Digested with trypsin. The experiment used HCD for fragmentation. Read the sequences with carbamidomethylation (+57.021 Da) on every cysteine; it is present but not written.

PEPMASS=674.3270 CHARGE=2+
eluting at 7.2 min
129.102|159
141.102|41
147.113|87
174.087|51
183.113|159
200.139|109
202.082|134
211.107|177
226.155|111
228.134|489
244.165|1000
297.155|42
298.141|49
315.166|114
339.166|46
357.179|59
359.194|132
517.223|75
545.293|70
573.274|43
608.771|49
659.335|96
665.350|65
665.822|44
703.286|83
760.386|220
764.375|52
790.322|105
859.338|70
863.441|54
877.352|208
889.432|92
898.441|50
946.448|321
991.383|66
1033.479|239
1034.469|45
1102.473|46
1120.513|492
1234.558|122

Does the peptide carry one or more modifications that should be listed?
No, none to report.

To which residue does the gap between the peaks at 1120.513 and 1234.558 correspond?
Gap 114.045: asparagine (N), residue mass 114.043.

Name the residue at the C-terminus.
Lysine [K].

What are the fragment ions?
* 129.102 = y1-H2O+
* 147.113 = y1+
* 174.087 = int. NS-CO
* 200.139 = a2+
* 202.082 = int. NS
* 211.107 = b2-NH3+
* 226.155 = y2-H2O+
* 228.134 = b2+
* 244.165 = y2+
* 297.155 = b3-H2O+
* 298.141 = b3-NH3+
* 315.166 = b3+
* 359.194 = y3+
* 545.293 = y5+
* 608.771 = y12-H2O++
* 659.335 = y6+
* 760.386 = y7+
* 889.432 = y8+
* 946.448 = y9+
* 1033.479 = y10+
* 1120.513 = y11+
* 1234.558 = y12+

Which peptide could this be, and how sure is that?
INSSGETNSVDPK (very high, 99%)

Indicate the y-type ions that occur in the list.
y1, y2, y3, y5, y6, y7, y8, y9, y10, y11 and y12.

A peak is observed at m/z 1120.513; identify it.
What appears at m/z 1120.513 is y11+, namely the last 11 residues (SSGETNSVDPK), charge 1+.

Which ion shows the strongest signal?
mz=244.165; ion=y2+; description=the last 2 residues (PK), charge 1+